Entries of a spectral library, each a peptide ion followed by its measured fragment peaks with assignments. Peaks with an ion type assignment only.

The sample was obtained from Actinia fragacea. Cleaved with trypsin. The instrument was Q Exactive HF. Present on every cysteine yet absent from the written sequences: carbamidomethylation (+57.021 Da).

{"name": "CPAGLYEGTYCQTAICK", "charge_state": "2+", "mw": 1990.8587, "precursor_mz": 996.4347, "data": [[129.102,25.62,"y1-H2O"],[133.043,24.27,"a1"],[136.075,17.08,"imm. Y"],[147.112,16.45,"y1"],[226.117,12.42,"internal-PAG"],[230.095,18.16,"a2"],[242.150,10.31,"internal-AGL"],[258.090,17.04,"b2"],[290.115,9.96,"y2-NH3"],[307.142,100.00,"y2"],[329.126,91.68,"b3"],[339.201,13.38,"internal-PAGL"],[386.148,58.42,"b4"],[420.225,21.07,"y3"],[471.237,57.32,"a5"],[491.263,29.76,"y4"],[499.231,58.64,"b5"],[502.267,9.62,"internal-PAGLY"],[592.309,33.24,"y5"],[631.303,9.93,"internal-PAGLYE"],[634.298,18.16,"a6"],[662.293,18.11,"b6"],[720.367,13.83,"y6"],[791.335,14.76,"b7"],[880.395,35.38,"y7"],[916.416,23.76,"y16^2+"],[1043.458,30.31,"y8"],[1144.507,12.99,"y9"],[1201.530,76.90,"y10"],[1312.550,15.59,"y11-H2O"],[1330.568,61.09,"y11"],[1493.638,87.63,"y12"],[1606.713,17.08,"y13"],[1663.748,46.06,"y14"]]}
Probability correct: 0.99